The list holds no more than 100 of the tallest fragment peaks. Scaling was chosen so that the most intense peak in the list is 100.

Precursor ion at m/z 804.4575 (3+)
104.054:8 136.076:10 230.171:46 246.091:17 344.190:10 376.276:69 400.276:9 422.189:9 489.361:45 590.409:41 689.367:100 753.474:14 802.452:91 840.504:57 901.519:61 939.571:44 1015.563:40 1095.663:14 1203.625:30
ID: [TMT6plex]-VASSDLVNMGIGVVSYTLK[TMT6plex]
Probability correct: 0.99
Lower-ranked matches: none in contention
Modified residues: a TMT 6/10/11-plex tag on the N-terminus and a TMT 6/10/11-plex tag on K19
Intensity explained: 97%
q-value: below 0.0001
Source protein: Flotillin-1b isoform X1 (flot1b, A0AC58HF97)
Annotation: M immonium at 104.05, Y immonium at 136.08, cleaved tag at 230.17, int NM at 246.09, y1 at 376.28, b2 at 400.28, y2 at 489.36, y3 at 590.41, b5 at 689.37, y4 at 753.47, b6 at 802.45, y5 at 840.50, b7 at 901.52, y6 at 939.57, b8 at 1015.56, y8 at 1095.66, b10 at 1203.63

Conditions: Sample origin: Danio rerio. Zebrafish were exposed for 21 days to the aromatase inhibitor fadrozole at 0, 0.1, 1 and 10 µg/L in a fish short-term reproduction assay to link aromatase inhibition with reproductive effects. Liver and gonad proteomes of each sex were quantified by TMT-6plex, with the dose groups and replicates pooled into one multiplexed run per tissue. Experimental condition: material: testis; time: 21 days exposure. The enzyme used for digestion was trypsin. Acquired on Q Exactive.